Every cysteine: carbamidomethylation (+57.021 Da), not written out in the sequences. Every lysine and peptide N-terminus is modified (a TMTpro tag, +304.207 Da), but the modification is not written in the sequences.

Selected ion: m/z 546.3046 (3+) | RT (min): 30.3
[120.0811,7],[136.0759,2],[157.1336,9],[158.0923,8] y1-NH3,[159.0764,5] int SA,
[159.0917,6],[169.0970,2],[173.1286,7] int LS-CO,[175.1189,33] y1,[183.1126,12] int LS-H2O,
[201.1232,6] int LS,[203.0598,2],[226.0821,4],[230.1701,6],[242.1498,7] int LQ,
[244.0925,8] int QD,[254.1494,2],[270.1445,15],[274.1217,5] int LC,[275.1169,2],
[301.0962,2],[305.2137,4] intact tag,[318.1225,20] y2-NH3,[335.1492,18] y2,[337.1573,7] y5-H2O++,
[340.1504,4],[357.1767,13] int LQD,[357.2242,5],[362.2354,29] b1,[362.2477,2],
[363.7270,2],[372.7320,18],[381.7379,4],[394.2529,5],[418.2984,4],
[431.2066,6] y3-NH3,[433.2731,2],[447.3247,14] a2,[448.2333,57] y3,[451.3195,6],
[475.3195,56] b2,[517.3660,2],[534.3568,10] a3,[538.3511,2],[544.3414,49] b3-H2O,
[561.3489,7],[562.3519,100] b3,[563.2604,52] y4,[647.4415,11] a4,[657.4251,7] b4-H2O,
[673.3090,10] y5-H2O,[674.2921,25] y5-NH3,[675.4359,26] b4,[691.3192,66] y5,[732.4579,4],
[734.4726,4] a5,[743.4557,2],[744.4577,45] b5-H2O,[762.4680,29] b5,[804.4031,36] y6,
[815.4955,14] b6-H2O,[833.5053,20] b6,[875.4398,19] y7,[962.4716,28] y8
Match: GLSLSALQDLCR
Confidence: 99%
Next best: -
Modified residues: only the fixed ones
Chemical formula: C63[13C]7H122N18[15N]2O22S
Mass error: -1.2 ppm
Share of listed intensity explained: 87%
Backbone bonds with an ion: 11 of 11
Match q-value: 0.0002
Source protein: Troponin I, slow skeletal muscle (Tnni1, Q9WUZ5)
Order taken from the database: none

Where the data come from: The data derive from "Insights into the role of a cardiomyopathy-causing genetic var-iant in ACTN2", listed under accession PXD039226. Sampled organism(s): Mus musculus. Recorded for this sample: strain: C57BL/6J; material: embryonic heart ventricle; time: embryonic day 15.5; multiplexed genotypes: wild type and homozygous Actn2 p.Met228Thr (6 each). Proteolytic enzyme: trypsin. Spectrometer: Q Exactive HF.